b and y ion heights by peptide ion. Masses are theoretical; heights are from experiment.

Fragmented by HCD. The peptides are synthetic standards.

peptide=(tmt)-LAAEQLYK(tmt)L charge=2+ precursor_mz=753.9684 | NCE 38
343.254 | 100 b1
414.291 | 78 b2
485.328 | 48 b3
489.360 | 61 y2
614.371 | 63 b4
652.423 | 62 y3
688.421 | 59 b8 2+
742.430 | 79 b5
765.507 | 35 y4
855.514 | 62 b6
893.566 | 30 y5
1018.577 | 31 b7
1022.608 | 23 y6
1093.646 | 32 y7
1164.683 | 50 y8

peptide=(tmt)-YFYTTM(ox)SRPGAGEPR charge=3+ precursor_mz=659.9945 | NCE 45
175.119 | 46 y1
272.172 | 100 y2
342.177 | 3 y7 2+
393.234 | 28 b1
420.228 | 5 y8 2+
458.236 | 2 y4
463.744 | 2 y9 2+
529.273 | 3 y5
540.302 | 30 b2
586.294 | 9 y6
648.318 | 1 b8 2+
683.347 | 31 y7
703.365 | 15 b3
804.413 | 8 b4
905.461 | 5 b5

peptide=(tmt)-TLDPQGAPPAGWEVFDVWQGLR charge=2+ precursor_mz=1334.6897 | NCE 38
175.119 | 5 y1
331.218 | 17 b1
345.224 | 3 y3
444.302 | 11 b2
473.283 | 3 y4
559.329 | 100 b3
656.382 | 1 b4
659.362 | 5 y5
758.431 | 28 y6
784.440 | 6 b5
841.462 | 14 b6
873.458 | 3 y7
878.944 | 8 y15 2+
912.499 | 17 b7
1020.526 | 3 y8
1119.595 | 4 y9
1248.637 | 1 y10
1491.738 | 2 y12
1659.828 | 2 y14
1756.881 | 5 y15

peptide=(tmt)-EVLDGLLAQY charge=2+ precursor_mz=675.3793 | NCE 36
182.081 | 5 y1
310.140 | 4 y2
359.213 | 7 b1
458.281 | 11 b2
571.365 | 9 b3
686.392 | 23 b4
743.414 | 81 b5
856.498 | 100 b6
969.582 | 24 b7
1040.619 | 10 b8

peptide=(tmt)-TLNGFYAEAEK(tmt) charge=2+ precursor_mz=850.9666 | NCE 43
331.218 | 100 b1
376.276 | 60 y1
444.302 | 39 b2
505.318 | 26 y2
558.345 | 43 b3
576.355 | 41 y3
615.366 | 42 b4
705.398 | 18 y4
762.435 | 50 b5
776.435 | 27 y5
925.498 | 27 b6
939.498 | 13 y6
996.535 | 14 b7
1086.567 | 4 y7
1125.578 | 14 b8
1143.588 | 7 y8
1196.615 | 4 b9
1257.631 | 3 y9
1325.657 | 3 b10